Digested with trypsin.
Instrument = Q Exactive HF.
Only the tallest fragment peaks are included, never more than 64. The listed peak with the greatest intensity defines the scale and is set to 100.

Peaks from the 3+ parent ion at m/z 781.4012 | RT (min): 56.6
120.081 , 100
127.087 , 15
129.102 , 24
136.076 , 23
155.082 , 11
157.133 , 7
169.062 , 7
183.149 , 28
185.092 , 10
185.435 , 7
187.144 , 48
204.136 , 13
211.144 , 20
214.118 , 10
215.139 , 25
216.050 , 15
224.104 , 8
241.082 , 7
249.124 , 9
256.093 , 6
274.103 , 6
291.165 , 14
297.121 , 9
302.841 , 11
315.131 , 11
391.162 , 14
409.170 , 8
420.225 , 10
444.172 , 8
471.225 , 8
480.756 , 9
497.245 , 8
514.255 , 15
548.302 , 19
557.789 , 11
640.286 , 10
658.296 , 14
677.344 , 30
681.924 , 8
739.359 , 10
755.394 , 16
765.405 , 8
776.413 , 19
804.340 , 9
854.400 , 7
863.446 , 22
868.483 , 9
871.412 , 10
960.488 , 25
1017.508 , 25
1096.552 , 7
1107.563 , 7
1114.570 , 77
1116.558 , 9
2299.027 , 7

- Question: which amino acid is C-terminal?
  Lysine (K)

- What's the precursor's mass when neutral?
  2341.182 Da, which is the difference m/z − 1.00728 multiplied by 3.

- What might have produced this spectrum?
  - TIEGQEVNFPLPGPSVEGSLSGK: near certain

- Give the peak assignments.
  m/z 120.081: imm. F
m/z 127.087: internal-PG-28
m/z 129.102: y1-18
m/z 155.082: internal-PG
m/z 183.149: internal-PL-28
m/z 185.092: internal-PS
m/z 187.144: a2
m/z 204.136: y2
m/z 211.144: internal-PL
m/z 214.118: internal-VN
m/z 215.139: b2
m/z 256.093: internal-EGS-18
m/z 274.103: internal-EGS
m/z 291.165: y3
m/z 297.121: internal-EGQ-18
m/z 315.131: internal-EGQ
m/z 444.172: internal-EGQE
m/z 480.756: y10^2
m/z 548.302: y6
m/z 557.789: y12^2
m/z 640.286: b6-18
m/z 658.296: b6
m/z 677.344: y7
m/z 739.359: b7-18
m/z 776.413: y8
m/z 863.446: y9
m/z 871.412: b8
m/z 960.488: y10
m/z 1017.508: y11
m/z 1096.552: y12-18
m/z 1114.570: y12

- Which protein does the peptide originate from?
  Extracellular protein, putative (AFUA_6G10930, Q4WM72, Aspergillus fumigatus), residues 199 to 221.